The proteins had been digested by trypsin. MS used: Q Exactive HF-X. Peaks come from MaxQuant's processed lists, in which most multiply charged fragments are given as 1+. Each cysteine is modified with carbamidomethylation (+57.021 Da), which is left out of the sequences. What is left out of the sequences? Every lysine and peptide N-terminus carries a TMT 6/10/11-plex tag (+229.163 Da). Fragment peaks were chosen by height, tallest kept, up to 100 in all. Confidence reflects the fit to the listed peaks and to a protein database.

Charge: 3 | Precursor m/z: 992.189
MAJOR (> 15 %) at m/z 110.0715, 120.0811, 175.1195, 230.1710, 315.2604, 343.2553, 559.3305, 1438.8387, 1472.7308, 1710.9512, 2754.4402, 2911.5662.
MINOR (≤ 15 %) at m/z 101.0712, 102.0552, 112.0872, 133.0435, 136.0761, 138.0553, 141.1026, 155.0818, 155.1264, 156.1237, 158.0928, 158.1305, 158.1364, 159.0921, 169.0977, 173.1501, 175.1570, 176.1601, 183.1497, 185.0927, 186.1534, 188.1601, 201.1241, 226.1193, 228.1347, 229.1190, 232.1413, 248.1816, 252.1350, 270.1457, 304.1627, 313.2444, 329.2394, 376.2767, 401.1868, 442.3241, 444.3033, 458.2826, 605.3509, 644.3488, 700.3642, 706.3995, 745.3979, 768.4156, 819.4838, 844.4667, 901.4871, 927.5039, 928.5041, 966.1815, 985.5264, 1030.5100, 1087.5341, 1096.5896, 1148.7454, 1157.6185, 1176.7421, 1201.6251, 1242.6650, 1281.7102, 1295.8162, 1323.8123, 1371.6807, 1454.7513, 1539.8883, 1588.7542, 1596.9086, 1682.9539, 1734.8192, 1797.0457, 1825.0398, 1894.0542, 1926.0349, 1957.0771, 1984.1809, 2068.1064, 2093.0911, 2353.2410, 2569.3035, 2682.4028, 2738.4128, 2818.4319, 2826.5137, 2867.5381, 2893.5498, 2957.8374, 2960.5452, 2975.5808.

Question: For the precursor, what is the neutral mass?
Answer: A neutral mass of 2973.545 Da follows from (m/z − 1.00728) × 3.

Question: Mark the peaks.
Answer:
m/z 112.09: imm R-NH3
m/z 120.08: imm F
m/z 133.04: imm C(cam)
m/z 158.09: y(1)-NH3
m/z 175.12: y(1)
m/z 230.17: whole tag
m/z 232.14: y(2)
m/z 315.26: a(1)
m/z 343.26: b(1)
m/z 444.30: b(2)
m/z 559.33: b(3)
m/z 644.35: y(7)
m/z 706.40: b(4)
m/z 745.40: y(8)
m/z 819.48: b(5)
m/z 844.47: y(9)
m/z 927.50: y(10)-CH4SO
m/z 1087.53: y(11)-CH4SO
m/z 1148.75: a(6)
m/z 1176.74: b(6)
m/z 1295.82: a(7)
m/z 1323.81: b(7)
m/z 1371.68: y(14)-CH4SO
m/z 1438.84: b(8)
m/z 1472.73: y(15)-CH4SO
m/z 1539.89: b(9)
m/z 1596.91: b(10)
m/z 1682.95: a(11)
m/z 1710.95: b(11)
m/z 1734.82: y(17)-CH4SO

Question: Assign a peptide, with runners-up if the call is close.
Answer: ITDFIKFDTGNLCM[Oxidation]VTGGANLGR
Est. probability: 0.99

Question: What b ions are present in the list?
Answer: b1, b2, b3, b4, b5, b6, b7, b8, b9, b10 and b11.

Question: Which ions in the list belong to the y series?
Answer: y1, y2, y7, y8 and y9.

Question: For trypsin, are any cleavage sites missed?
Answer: It contains 1, located after K6.

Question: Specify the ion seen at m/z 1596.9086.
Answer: Identity of m/z 1596.9086: b(10) - the first 10 residues (ITDFIKFDTG), charge 1+.